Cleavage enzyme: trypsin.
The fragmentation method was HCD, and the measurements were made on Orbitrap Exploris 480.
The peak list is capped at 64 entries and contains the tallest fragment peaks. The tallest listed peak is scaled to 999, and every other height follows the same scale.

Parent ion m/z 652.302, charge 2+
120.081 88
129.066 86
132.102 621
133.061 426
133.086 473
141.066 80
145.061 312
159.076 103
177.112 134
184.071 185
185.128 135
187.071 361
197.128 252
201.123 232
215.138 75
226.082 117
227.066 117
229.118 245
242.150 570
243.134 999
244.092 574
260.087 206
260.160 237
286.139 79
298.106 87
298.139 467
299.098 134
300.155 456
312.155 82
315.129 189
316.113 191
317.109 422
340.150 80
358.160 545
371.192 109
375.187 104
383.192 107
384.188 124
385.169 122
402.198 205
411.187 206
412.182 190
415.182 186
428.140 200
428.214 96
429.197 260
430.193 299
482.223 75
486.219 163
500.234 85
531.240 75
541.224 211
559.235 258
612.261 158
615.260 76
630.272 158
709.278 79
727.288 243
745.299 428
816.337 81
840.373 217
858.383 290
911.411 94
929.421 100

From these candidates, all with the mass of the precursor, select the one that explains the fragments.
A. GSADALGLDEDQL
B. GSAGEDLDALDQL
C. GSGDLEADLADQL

Answer C: GSGDLEADLADQL. The b and y ion matches total 5 for A, 8 for B and 11 for C.

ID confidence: near certain
Fragment matches: {"y1": 132.102, "y2": 260.160, "y3": 375.187, "b2": 145.061, "b4": 317.109, "b5": 430.193, "b6": 559.235, "b7": 630.272, "b8": 745.299, "b9": 858.383, "b10": 929.421, "y2-H2O": 242.150, "y2-NH3": 243.134, "y3-NH3": 358.160, "y4-H2O": 428.214, "y4-NH3": 429.197, "b3-H2O": 184.071, "b4-H2O": 299.098, "b5-H2O": 412.182, "b6-H2O": 541.224, "b7-H2O": 612.261, "b8-H2O": 727.288, "b9-H2O": 840.373, "b10-H2O": 911.411, "a5": 402.198, "a6": 531.240, "internal AD-CO": 159.076, "internal LA": 185.128, "internal AD": 187.071, "internal DL-CO": 201.123, "internal DL": 229.118, "internal DQ": 244.092, "internal SGD": 260.087, "internal GDL": 286.139, "internal ADL": 300.155, "internal ADQ": 315.129, "internal EAD": 316.113, "internal ADLA": 371.192, "internal GDLE": 415.182}